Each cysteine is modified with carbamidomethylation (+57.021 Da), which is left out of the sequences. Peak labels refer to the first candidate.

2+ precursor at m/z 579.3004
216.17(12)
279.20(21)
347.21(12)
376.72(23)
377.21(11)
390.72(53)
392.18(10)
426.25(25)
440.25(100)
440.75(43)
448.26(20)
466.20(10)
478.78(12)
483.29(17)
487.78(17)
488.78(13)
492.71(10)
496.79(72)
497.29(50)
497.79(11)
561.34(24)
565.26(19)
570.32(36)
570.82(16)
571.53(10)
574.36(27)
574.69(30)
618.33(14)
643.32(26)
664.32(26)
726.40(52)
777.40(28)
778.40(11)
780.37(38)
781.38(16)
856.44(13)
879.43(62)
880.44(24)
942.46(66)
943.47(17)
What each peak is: 440.25 [b8^2+] | 496.79 [b9^2+] | 942.46 [y8] | 879.43 [b8] | 390.72 [b7^2+] | 726.40 [y6] | 497.29 [y4-H2O] | 780.37 [b7] | 570.32 [precursor-H2O^2+] | 643.32 [b6] | 880.44 [b8 isotope] | 279.20 [y2] | 943.47 [y8 isotope] | 781.38 [b7 isotope] | 216.17 [b2]
Ranked matches:
* SKSEPNHVIF (0.99)
Chemical formula: C52H80N14O16
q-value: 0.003
From protein: S-arrestin (SAG, P10523)
Position in protein: 8-17
Organism: Homo sapiens
Specificity: one end was not made by the enzyme

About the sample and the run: Taxon: Homo sapiens. Recorded for this sample: material: neural retina; clinical group: healthy (no visual impairment). The protease here was chymotrypsin. Instrument = timsTOF Pro 2. Low-resolution MS/MS; allow 0.5 m/z on fragment masses.